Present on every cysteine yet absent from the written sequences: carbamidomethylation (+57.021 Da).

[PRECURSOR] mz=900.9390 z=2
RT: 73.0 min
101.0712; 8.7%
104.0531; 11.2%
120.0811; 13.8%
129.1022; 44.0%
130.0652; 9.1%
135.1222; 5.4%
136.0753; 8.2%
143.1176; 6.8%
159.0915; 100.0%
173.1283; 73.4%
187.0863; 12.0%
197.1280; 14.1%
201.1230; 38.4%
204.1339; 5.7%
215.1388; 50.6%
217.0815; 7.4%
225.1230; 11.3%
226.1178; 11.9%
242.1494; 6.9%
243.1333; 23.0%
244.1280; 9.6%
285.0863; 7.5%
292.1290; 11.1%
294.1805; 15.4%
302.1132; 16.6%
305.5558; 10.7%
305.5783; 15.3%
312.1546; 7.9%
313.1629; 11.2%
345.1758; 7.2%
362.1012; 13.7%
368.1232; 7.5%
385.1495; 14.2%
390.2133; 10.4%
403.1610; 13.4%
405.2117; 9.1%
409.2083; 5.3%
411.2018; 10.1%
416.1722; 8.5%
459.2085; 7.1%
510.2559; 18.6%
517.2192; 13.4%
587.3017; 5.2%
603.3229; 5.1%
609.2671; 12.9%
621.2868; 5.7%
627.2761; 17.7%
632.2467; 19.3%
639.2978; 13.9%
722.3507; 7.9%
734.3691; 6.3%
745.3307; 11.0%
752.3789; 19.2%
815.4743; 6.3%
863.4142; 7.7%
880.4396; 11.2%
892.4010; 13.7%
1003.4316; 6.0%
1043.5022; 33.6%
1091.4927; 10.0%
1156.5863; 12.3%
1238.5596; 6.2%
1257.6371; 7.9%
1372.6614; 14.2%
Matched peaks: 294.18 [y2]; 409.21 [y3]; 510.26 [y4]; 639.30 [y5]; 752.38 [y6]; 880.44 [y7]; 1043.50 [y8]; 1156.59 [y9]; 1257.64 [y10]; 1372.66 [y11]; 243.13 [b2]; 621.29 [y5-H2O]; 734.37 [y6-H2O]; 863.41 [y7-NH3]; 225.12 [b2-H2O]; 411.20 [b3-H2O]; 627.28 [b5-H2O]; 215.14 [a2]; 217.08 [internal DT]; 242.15 [internal QL]; 244.13 [internal DK]; 292.13 [internal YQ]; 302.11 [internal WD]; 345.18 [internal TDK]; 385.15 [internal WDT-H2O]; 403.16 [internal WDT]; 405.21 [internal LYQ]; 459.21 [internal LETD]; 101.07 [imm Q]; 120.08 [imm F]; 136.08 [imm Y]; 159.09 [imm W]
Peptide matches:
* ELWDTLYQLETDKF - confident, 99%
Elemental formula: C84H121N17O27 | Theoretical neutral mass: 1799.8618 Da | Share of listed intensity explained: 54% | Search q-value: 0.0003 | From protein: Troponin T, fast skeletal muscle (Tnnt3, Q9QZ47) | Cleavage: one end was not made by the enzyme | Order taken from the database: E1-L2, K13-F14

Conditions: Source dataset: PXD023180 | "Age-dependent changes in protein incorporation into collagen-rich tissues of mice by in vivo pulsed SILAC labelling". Sample source (organism): Mus musculus. Proteins were cut into peptides with trypsin. These are HCD spectra.